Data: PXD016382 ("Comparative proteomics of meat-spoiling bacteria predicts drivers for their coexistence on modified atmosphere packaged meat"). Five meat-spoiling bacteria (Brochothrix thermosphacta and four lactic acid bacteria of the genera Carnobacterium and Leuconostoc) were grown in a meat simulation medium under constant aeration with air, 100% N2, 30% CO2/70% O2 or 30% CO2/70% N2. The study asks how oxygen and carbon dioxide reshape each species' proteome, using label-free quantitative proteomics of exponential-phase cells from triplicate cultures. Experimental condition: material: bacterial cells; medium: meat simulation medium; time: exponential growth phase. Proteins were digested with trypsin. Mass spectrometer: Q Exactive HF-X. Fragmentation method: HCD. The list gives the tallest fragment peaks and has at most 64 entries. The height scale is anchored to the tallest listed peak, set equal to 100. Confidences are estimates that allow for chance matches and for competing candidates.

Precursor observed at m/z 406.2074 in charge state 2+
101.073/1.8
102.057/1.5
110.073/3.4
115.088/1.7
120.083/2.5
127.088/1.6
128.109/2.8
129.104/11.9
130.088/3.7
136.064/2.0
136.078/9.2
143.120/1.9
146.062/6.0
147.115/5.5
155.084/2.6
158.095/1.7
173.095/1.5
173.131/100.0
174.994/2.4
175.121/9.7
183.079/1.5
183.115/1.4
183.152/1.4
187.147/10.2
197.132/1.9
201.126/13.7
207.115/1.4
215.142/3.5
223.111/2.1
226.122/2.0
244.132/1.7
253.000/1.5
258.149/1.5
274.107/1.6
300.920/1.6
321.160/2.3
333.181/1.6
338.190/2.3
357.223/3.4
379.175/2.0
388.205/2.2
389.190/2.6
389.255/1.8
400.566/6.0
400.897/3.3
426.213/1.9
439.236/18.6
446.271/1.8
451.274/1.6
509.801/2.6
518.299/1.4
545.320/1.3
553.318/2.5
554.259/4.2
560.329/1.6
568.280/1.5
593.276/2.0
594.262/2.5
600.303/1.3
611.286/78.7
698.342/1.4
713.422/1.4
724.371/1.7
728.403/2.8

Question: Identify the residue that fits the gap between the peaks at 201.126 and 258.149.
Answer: They sit 57.023 apart, and that matches glycine (G) (residue mass 57.021).

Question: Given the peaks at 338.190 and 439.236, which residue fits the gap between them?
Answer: The gap amounts to 101.046; the matching residue is threonine (T) at residue mass 101.048.

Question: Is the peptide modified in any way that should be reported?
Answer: No, nothing to report.

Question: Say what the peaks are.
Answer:
y1 +R: 175.121
y2 +Y: 338.190
y3 +T: 439.236
y4 +D: 554.259
y5 +G: 611.286
y6 +L: 724.371
b2 +SL: 201.126
b3 +G: 258.149
y1-NH3: 158.095
y2-NH3: 321.160
y5-H2O: 593.276
y5-NH3: 594.262
b2-H2O: 183.115
a2: 173.131
internal-GDT: 274.107
immonium Y: 136.078

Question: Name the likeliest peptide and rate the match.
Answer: SLGDTYR
Reliability: 99%

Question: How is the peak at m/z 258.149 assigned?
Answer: m/z 258.149 is b3: the first 3 residues (SLG), charge 1+.